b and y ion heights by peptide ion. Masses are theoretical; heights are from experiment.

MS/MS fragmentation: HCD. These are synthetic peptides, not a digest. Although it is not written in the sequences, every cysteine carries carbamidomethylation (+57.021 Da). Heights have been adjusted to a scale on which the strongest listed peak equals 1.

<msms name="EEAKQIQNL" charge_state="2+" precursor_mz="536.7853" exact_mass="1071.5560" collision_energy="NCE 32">
<Mz>132.102 259.092 246.145 458.225 699.367 814.478 586.283 827.426</Mz>
<height>1.00 0.71 0.37 0.23 0.21 0.19 0.13 0.12</height>
<label>"y1" "b2" "y2" "b4" "b6" "y7" "b5" "b7"</label>
</msms>

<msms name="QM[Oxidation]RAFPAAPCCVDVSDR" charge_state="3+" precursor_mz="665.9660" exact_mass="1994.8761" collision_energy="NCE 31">
<Mz>554.232 889.435 1107.456 850.372 591.273 1010.403 690.342 650.308 409.703 476.246 818.398 175.119 445.221 374.184 377.178 505.705 589.750 325.658 1178.493 673.795</Mz>
<height>1.00 0.57 0.51 0.34 0.22 0.21 0.16 0.16 0.15 0.15 0.12 0.12 0.11 0.09 0.07 0.07 0.05 0.04 0.02 0.01</height>
<label>"y9(2+)" "b8" "y9" "y7" "y5" "y8" "y6" "b5" "b7(2+)" "y4" "b7" "y1" "b8(2+)" "b6(2+)" "y3" "y8(2+)" "y10(2+)" "b5(2+)" "y10" "y12(2+)"</label>
</msms>

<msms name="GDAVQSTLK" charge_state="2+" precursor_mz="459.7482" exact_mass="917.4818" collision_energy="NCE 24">
<Mz>576.335 147.113 675.404 244.093 746.441 173.056 448.277 373.724 471.220 343.161</Mz>
<height>1.00 0.39 0.39 0.38 0.35 0.26 0.25 0.13 0.10 0.10</height>
<label>"y5" "y1" "y6" "b3" "y7" "b2" "y4" "y7(2+)" "b5" "b4"</label>
</msms>

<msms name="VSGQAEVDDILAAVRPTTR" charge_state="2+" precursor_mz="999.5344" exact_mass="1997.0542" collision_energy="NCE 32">
<Mz>606.857 549.343 474.267 1097.679 175.119 901.390 713.904 906.484 1524.802 572.267 1212.706 786.363 950.000 813.944 372.188 800.474 671.336 871.511 664.370 1014.474 630.368 877.973 443.225 1823.950 1327.733 187.108 492.801 1426.801 778.426 276.167 1198.595</Mz>
<height>1.00 0.95 0.29 0.20 0.20 0.18 0.17 0.13 0.11 0.11 0.08 0.07 0.06 0.06 0.06 0.06 0.05 0.05 0.05 0.04 0.04 0.04 0.04 0.03 0.03 0.03 0.03 0.03 0.02 0.02 0.02</height>
<label>"y11(2+)" "y10(2+)" "y4" "y10" "y1" "b9" "y13(2+)" "y17(2+)" "b15" "b6" "y11" "b8" "y18(2+)" "y15(2+)" "b4" "y7" "b7" "y8" "y12(2+)" "b10" "y5" "y16(2+)" "b5" "b18" "y12" "b2" "y9(2+)" "y13" "y14(2+)" "y2" "b12"</label>
</msms>

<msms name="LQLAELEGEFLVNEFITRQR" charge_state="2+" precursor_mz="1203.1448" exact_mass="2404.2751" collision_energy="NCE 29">
<Mz>804.928 925.992 175.119 242.150 711.896 820.479 355.234 1082.573 555.314 303.178 1063.564 1026.031 1243.657 426.271 668.398 869.450</Mz>
<height>1.00 0.53 0.39 0.28 0.22 0.21 0.16 0.16 0.14 0.12 0.10 0.09 0.09 0.08 0.08 0.07</height>
<label>"y13(2+)" "y15(2+)" "y1" "b2" "y11(2+)" "y6" "b3" "y18(2+)" "b5" "y2" "y8" "y17(2+)" "b11" "b4" "b6" "y14(2+)"</label>
</msms>

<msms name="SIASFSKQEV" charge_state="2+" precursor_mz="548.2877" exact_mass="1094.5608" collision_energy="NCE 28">
<Mz>895.452 201.123 824.415 590.314 737.383 272.160 978.489 503.282 849.446 118.086 359.193 375.187 721.388 369.195 247.129 425.227 593.293 489.748 448.230</Mz>
<height>1.00 0.81 0.39 0.26 0.24 0.23 0.13 0.12 0.11 0.09 0.05 0.05 0.03 0.03 0.02 0.01 0.01 0.01 0.01</height>
<label>"y8" "b2" "y7" "y5" "y6" "b3" "b9" "y4" "b8" "y1" "b4" "y3" "b7" "y6(2+)" "y2" "b8(2+)" "b6" "b9(2+)" "y8(2+)"</label>
</msms>

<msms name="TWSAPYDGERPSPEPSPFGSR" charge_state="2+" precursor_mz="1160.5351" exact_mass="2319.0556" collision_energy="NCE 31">
<Mz>750.365 747.378 1157.559 1573.692 657.333 175.119 288.134 973.456 973.474 937.937 1163.512 1499.724 563.294 821.346 807.879 1016.972 375.166 579.283 319.172 446.203 262.151 721.855 1347.596 1110.011 1757.777</Mz>
<height>1.00 0.23 0.10 0.10 0.09 0.06 0.06 0.05 0.05 0.04 0.04 0.03 0.03 0.02 0.02 0.02 0.02 0.02 0.01 0.01 0.01 0.01 0.01 0.01 0.01</height>
<label>"y14(2+)" "y7" "y11" "b14" "y12(2+)" "y1" "b2" "y18(2+)" "y9" "y17(2+)" "b10" "y14" "y5" "b7" "y15(2+)" "y19(2+)" "b3" "y11(2+)" "y3" "b4" "y2" "y13(2+)" "b12" "y20(2+)" "b16"</label>
</msms>

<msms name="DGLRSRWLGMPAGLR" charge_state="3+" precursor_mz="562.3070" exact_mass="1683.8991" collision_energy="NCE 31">
<Mz>513.314 175.119 699.359 701.376 257.161 755.901 622.340 343.191 586.803 670.848 814.460 416.262 644.355 1000.540 436.230 685.374 345.224 521.283</Mz>
<height>1.00 0.74 0.61 0.59 0.50 0.50 0.30 0.28 0.20 0.15 0.13 0.13 0.13 0.12 0.10 0.08 0.07 0.07</height>
<label>"y5" "y1" "b13(2+)" "y7" "y5(2+)" "b14(2+)" "y11(2+)" "b6(2+)" "b10(2+)" "b12(2+)" "y8" "y4" "y6" "y9" "b7(2+)" "b6" "y3" "b9(2+)"</label>
</msms>